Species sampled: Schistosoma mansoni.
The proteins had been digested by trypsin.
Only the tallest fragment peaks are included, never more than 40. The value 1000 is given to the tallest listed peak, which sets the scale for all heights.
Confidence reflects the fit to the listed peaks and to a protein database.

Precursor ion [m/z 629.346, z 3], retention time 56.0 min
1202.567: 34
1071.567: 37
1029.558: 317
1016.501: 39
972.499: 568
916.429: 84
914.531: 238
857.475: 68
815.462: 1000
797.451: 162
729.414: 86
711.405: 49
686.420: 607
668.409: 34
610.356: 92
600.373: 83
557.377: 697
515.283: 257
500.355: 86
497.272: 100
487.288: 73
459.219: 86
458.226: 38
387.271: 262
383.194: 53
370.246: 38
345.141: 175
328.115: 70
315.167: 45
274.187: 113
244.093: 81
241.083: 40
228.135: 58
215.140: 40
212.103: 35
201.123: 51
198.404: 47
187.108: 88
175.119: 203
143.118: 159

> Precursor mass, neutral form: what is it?
1885.016 Da, found by subtracting 1.00728 from the m/z and multiplying the difference by 3.

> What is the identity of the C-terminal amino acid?
Arginine, symbol R.

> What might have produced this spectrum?
KADSIITQDVEEGILVR
Assignment confidence: 99%

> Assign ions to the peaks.
175.119 = y1, 274.187 = y2, 387.271 = y3, 500.355 = y4, 557.377 = y5, 686.420 = y6, 815.462 = y7, 914.531 = y8, 1029.558 = y9, 315.167 = b3, 515.283 = b5, 729.414 = b7, 857.475 = b8, 972.499 = b9, 1071.567 = b10, 370.246 = y3-NH3, 668.409 = y6-H2O, 797.451 = y7-H2O, 497.272 = b5-H2O, 610.356 = b6-H2O, 711.405 = b7-H2O, 487.288 = a5, 201.123 = int SI, 215.140 = int IT, 244.093 = int QD, 345.141 = int TQD, 458.226 = int ITQD

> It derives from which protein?
Basement membrane-specific heparan sulfate proteoglycan core protein (A0A5K4FGK9), residues 104 to 120 (not unique: other genes encoding it, 3).

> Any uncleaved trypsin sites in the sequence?
Missed cleavages: 1; C-terminal to K1.

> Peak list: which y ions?
y1, y2, y3, y4, y5, y6, y7, y8 and y9.